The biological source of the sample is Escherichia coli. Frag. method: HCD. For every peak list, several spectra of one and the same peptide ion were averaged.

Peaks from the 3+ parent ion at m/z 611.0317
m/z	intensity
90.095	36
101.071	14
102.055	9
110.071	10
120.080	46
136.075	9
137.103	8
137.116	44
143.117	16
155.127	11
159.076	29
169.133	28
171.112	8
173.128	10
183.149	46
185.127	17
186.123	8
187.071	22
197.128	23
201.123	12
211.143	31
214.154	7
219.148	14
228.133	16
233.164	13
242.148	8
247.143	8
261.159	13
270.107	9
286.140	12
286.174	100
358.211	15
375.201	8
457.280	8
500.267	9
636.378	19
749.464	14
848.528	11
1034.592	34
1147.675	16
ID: VPLFVQIGEVIK[Label:13C(6)15N(2)]VDTR[Label:13C(6)15N(4)] (confidence 0.99)
Mods: a heavy SILAC label on K12 and a heavy SILAC label on R16
Elemental formula: C72[13C]12H141N15[15N]6O23
Monoisotopic mass: 1830.0734 Da
Cleavages seen: 10 of 15
Source protein: Elongation factor P (efp, P0A6N4)
Ion assignments:
90.095	36	unknown
101.071	14	Q immonium
102.055	9	E immonium
110.071	10	unknown
120.080	46	F immonium
136.075	9	unknown
137.103	8	unknown
137.116	44	unknown
143.117	16	internal IG-CO
155.127	11	unknown
159.076	29	internal GE-CO
169.133	28	a2
171.112	8	internal IG
173.128	10	unknown
183.149	46	internal PL-CO
185.127	17	y1
186.123	8	unknown
187.071	22	internal GE
197.128	23	b2
201.123	12	unknown
211.143	31	internal PL
214.154	7	internal QI-CO
219.148	14	internal FV-CO
228.133	16	internal VQ
233.164	13	internal LF-CO
242.148	8	internal QI
247.143	8	internal FV
261.159	13	internal LF
270.107	9	unknown
286.140	12	internal GEV
286.174	100	y2
358.211	15	internal PLF
375.201	8	internal FVQ
457.280	8	b4
500.267	9	y4
636.378	19	y5
749.464	14	y6
848.528	11	y7
1034.592	34	y9
1147.675	16	y10